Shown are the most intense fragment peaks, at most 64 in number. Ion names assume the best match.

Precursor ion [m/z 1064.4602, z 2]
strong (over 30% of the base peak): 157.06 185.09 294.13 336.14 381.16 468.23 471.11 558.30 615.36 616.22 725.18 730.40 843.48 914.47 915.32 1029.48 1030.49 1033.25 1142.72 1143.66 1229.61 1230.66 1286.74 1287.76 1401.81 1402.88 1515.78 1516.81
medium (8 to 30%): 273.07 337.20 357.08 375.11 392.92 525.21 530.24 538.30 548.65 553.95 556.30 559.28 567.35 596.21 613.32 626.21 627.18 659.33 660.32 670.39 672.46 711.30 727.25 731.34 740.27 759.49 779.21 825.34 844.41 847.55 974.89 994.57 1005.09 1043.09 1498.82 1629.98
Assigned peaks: 294.13 y2 +FK | 381.16 y3 +S | 468.23 y4 +S | 615.36 y5 +F | 730.40 y6 +D | 843.48 y7 +L | 914.47 y8 +A | 1029.48 y9 +D | 1142.72 y10 +I | 1229.61 y11 +S | 1286.74 y12 +G | 1401.81 y13 +D | 1515.78 y14 +N | 336.14 b3 +YGD | 613.32 b5 +YN | 727.25 b6 +N | 596.21 b5-NH3 | 825.34 b7-NH3 | 616.22 y5 M+1 | 731.34 y6 M+1 | 844.41 y7 M+1 | 1030.49 y9 M+1 | 1143.66 y10 M+1 | 1287.76 y12 M+1 | 1402.88 y13 M+1 | 1516.81 y14 M+1
Likeliest peptide: YGDYNNDGSIDALDFSSFK
Confidence: secure
Chemical formula: C94H130N22O35; Theoretical neutral mass: 2126.9069 Da; Matched intensity: 56%; Organism: Ruminiclostridium cellulolyticum; Measured neutral mass: 2126.906 Da

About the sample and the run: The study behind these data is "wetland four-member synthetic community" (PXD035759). Recorded for this sample: organism: Ruminiclostridium cellulolyticum + Desulfovibrio vulgaris + Methanospirillum hungatei + Methanosaeta concilii; strain: H10 + Hildenborough + JF-1 + GP6; material: cells (quad-culture cell pellet); medium: modified VM medium with 10 g/L cellulose. The proteins underwent trypsin digestion. Spectra from LTQ Orbitrap Elite, fragmentation method HCD. Fragments were measured at unit resolution, so match them within 0.5 m/z.